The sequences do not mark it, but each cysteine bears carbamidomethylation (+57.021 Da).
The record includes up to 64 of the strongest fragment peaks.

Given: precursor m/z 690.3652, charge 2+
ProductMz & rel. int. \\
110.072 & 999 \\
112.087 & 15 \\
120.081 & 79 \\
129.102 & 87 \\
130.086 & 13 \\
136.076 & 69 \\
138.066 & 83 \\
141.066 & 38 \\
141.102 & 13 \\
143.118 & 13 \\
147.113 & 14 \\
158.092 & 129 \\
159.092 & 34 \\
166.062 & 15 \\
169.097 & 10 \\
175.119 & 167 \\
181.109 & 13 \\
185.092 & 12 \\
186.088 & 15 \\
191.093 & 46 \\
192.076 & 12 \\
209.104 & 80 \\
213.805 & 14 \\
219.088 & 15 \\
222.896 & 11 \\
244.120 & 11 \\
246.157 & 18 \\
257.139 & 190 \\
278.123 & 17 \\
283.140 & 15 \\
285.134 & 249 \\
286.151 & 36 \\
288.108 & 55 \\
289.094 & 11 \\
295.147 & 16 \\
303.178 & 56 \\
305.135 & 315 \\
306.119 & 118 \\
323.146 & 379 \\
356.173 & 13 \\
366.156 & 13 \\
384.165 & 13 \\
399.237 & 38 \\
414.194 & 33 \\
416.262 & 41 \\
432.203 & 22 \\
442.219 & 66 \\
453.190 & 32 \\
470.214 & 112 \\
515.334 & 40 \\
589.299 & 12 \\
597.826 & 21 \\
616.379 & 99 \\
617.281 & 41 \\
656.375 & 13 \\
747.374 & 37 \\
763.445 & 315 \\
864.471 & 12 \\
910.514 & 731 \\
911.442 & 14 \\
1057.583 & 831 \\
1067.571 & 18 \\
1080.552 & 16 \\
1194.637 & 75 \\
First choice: NAHFFFTVLGAR - 99%
Mods: none; Chemical formula: C66H94N18O15; Monoisotopic mass: 1378.7146 Da; Intensity explained: 87%; Neutral mass: 1378.716 Da
Fragment assignments:
110.07: imm. H
112.09: imm. R-NH3
120.08: imm. F
158.09: a2
175.12: y1
181.11: AH-CO internal
186.09: b2
209.10: AH internal
246.16: y2
257.14: HF-CO internal
285.13: HF internal
286.15: y3-NH3
295.15: a3
303.18: y3
305.14: b3-H2O
306.12: b3-NH3
323.15: b3
356.17: AHF internal
399.24: y4-NH3
416.26: y4
432.20: HFF internal
442.22: a4
453.19: b4-NH3
470.21: b4
515.33: y5
597.83: y10²⁺
616.38: y6
617.28: b5
763.45: y7
910.51: y8
1057.58: y9
1194.64: y10

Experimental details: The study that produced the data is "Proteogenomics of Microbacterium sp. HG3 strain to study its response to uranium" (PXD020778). The sample analysed here came from Microbacterium sp. Sample conditions: strain: HG3. Protease used: trypsin. Note that the instrument was Q Exactive HF.